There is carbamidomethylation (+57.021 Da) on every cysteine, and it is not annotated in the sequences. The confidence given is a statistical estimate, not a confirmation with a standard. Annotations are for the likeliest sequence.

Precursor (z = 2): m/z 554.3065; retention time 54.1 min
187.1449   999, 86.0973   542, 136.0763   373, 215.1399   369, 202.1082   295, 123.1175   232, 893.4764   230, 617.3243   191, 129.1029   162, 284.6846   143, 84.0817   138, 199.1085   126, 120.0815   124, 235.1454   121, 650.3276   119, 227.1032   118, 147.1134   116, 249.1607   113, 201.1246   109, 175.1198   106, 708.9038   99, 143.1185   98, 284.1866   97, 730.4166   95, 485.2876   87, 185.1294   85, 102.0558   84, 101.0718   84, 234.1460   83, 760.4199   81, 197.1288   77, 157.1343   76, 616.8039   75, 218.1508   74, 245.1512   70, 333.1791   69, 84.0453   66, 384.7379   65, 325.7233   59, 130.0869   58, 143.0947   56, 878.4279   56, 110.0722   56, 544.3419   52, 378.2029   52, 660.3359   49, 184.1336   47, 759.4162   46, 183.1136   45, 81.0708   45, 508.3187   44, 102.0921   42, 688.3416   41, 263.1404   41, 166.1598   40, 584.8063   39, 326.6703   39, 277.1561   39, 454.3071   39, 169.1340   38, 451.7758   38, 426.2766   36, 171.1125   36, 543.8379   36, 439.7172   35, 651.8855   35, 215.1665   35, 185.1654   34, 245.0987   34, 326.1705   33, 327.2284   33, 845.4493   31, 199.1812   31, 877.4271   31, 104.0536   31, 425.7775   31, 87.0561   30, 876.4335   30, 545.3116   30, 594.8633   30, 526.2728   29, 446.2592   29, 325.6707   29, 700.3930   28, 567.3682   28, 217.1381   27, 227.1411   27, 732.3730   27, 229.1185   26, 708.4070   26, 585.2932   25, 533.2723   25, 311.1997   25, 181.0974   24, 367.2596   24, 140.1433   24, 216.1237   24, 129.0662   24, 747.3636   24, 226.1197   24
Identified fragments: y1 147.1134 | y2 218.1508 | y3 333.1791 | y4 446.2592 | y6 617.3243 | y7 730.4166 | y8 893.4764 | b2 215.1399 | b3 378.2029 | y1-H2O 129.1029 | y1-NH3 130.0869 | y2-NH3 201.1246 | b2-H2O 197.1288 | a2 187.1449 | internal-LG-CO 143.1185 | internal-LG 171.1125 | internal-LD 229.1185 | internal-IY-CO 249.1607 | internal-IY 277.1561 | imm. K-NH3 84.0817 | imm. L/I 86.0973 | imm. N 87.0561 | imm. Y 136.0763
Matches: {"TIYLGNLDAK": "99%"}
PTMs: none
Formula: C50H82N12O16
Calculated monoisotopic mass: 1106.5972 Da
Precursor mass error: +1.1 ppm
Order not fixed by the main ion series: T1-I2, G5-N6

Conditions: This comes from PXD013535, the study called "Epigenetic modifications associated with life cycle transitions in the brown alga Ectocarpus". This one is from Ectocarpus siliculosus. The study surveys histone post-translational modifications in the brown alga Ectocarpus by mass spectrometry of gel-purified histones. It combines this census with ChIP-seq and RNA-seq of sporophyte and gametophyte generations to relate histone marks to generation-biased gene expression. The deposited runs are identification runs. Conditions of this sample: strain: Ec32; material: histones from isolated nuclei; extract: acid-extracted histones, SDS-PAGE gel band, protease digest. Proteolytic enzyme: trypsin. Note that the data were acquired on Q Exactive HF-X with HCD fragmentation.